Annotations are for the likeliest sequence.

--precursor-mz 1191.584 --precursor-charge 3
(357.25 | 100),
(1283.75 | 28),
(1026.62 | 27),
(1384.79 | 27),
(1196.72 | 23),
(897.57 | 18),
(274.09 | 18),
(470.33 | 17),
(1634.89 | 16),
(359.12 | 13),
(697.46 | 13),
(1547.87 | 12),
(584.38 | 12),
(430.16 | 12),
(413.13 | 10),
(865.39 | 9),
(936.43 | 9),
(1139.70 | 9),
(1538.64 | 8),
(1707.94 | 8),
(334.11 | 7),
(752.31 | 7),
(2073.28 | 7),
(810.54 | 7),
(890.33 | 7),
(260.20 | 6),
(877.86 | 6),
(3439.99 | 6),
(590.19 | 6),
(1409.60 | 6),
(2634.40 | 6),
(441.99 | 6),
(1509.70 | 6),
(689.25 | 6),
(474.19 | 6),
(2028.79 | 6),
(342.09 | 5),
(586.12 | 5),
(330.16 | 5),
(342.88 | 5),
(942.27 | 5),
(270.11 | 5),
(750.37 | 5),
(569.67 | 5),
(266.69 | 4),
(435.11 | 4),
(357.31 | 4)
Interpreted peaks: y2+ +IK at 260.20 | y3+ +P at 357.25 | y4+ +I at 470.33 | y5+ +N at 584.38 | y6+ +L at 697.46 | y7+ +L at 810.54 | y8+ +S at 897.57 | y9+ +E at 1026.62 | y10+ +L at 1139.70 | y11+ +G at 1196.72 | y12+ +S at 1283.75 | y13+ +T at 1384.79 | y14+ +Y at 1547.87 | y15+ +S at 1634.89 | b3+ +DNE at 359.12 | b4+ +A at 430.16 | b5+ +C[Carbamidomethyl] at 590.19 | b6+ +V at 689.25 | b8+ +NS at 890.33 | b12+ at 1409.60 | b13+ +E at 1538.64 | b15++ +TD at 877.86 | b3-NH3+ at 342.09 | b4-NH3+ at 413.13 | int. TDL at 330.16
Assignment: DNEAC[Carbamidomethyl]VNSIKDYETDLASYTSGLESLLNIPIK (confident)
PTMs: carbamidomethylation on C5; Explained intensity: 74%; Backbone bonds with an ion: 22 of 31; Taxon: Sparus aurata; Observed mass: 3571.730 Da; Residues the ladder does not order: D1-E3, N7-S8, I9-Y12, T14-D15, L16-A17, I31-K32

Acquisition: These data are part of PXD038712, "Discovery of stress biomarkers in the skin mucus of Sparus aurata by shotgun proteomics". organism=Sparus aurata. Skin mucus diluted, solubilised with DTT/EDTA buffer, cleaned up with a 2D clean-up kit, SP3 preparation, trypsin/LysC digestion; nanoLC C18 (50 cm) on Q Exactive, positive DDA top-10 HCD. Recorded for this sample: material: skin mucus; treatment: hypoxia. For digestion, trypsin was used. The mass spectrometer used for acquisition was Q Exactive.